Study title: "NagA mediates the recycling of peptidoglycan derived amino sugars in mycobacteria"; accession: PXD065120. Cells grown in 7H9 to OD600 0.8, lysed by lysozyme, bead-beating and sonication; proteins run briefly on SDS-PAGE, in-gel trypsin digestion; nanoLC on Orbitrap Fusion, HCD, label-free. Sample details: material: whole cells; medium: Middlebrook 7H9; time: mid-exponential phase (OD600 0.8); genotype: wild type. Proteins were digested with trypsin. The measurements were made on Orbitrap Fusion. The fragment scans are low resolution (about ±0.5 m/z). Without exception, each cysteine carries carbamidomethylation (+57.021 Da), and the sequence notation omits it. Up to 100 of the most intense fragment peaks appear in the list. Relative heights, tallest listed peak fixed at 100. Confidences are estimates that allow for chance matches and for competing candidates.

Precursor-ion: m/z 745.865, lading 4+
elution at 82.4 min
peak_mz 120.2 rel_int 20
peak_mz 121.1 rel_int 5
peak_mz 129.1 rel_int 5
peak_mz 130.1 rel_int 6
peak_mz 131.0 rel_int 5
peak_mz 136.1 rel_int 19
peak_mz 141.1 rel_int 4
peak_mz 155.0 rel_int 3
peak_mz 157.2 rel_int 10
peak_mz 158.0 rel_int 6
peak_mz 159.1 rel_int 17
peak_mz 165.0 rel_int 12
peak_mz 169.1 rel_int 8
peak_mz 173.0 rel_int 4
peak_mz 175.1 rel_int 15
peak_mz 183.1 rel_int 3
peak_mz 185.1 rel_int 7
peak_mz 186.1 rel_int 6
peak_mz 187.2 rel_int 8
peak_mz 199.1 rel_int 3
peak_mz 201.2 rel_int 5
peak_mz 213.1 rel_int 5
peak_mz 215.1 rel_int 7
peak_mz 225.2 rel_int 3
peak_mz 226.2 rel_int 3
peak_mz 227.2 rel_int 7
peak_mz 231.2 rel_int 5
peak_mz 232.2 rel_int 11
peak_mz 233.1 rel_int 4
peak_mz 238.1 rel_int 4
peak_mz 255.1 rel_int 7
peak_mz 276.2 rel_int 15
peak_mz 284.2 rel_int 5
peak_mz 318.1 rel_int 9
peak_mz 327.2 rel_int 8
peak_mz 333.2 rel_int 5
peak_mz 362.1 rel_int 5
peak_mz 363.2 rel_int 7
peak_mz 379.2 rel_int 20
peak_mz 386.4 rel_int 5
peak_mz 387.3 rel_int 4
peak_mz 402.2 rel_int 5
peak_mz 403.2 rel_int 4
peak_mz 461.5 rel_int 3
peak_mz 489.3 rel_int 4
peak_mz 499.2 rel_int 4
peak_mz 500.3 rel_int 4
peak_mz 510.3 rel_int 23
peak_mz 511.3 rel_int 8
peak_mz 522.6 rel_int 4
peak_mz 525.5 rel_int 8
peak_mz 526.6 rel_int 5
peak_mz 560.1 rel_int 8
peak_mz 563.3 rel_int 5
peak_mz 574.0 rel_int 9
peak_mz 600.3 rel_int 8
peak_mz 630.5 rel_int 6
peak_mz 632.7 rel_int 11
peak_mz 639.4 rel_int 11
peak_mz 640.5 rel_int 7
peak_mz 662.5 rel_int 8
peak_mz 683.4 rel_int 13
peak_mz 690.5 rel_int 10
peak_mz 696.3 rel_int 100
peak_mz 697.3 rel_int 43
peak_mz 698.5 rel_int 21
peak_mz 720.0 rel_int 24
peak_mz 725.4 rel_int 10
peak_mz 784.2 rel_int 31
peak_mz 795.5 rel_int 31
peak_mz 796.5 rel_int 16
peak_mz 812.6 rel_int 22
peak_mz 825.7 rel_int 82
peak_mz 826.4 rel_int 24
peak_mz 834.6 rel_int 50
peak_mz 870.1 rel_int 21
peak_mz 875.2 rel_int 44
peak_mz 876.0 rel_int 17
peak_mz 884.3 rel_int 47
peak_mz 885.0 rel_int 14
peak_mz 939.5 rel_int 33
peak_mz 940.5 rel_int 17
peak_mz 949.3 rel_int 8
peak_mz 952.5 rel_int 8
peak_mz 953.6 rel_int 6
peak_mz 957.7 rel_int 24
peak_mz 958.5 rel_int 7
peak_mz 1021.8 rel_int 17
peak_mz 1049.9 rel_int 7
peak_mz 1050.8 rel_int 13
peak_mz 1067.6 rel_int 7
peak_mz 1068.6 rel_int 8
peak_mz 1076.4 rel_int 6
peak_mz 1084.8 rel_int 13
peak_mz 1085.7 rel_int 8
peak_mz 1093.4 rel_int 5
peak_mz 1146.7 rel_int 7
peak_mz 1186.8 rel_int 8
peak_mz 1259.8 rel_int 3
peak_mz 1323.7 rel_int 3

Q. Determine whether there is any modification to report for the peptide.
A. No, nothing to report.

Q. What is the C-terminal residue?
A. Arginine, symbol R.

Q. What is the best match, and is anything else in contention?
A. GTIDGRPVGVFSHDQTVFQGSVGEMFGR - 0.99

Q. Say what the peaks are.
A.
y1 175.1
y2 232.2
y3 379.2
y4 510.3
y5 639.4
y6 696.3
y7 795.5
y9 939.5
y10 1067.6
b2 159.1
b6 600.3
b10 952.5
b12 1186.8
b13 1323.7
b13 2+ 662.5
b14 2+ 720.0
b15 2+ 784.2
b16 2+ 834.6
b17 2+ 884.3
b18 2+ 957.7
b19 2+ 1021.8
y1-H2O 157.2
y2-NH3 215.1
b2-H2O 141.1
b16-H2O 2+ 825.7
b17-H2O 2+ 875.2
immonium F 120.2
y4 M+1 511.3
y9 M+1 940.5
b10 M+1 953.6

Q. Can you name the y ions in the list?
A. y1, y2, y3, y4, y5, y6, y7, y9 and y10.

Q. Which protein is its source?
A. Propionyl-CoA carboxylase beta chain (MSMEG_6391, A0R616), residues 79 to 106.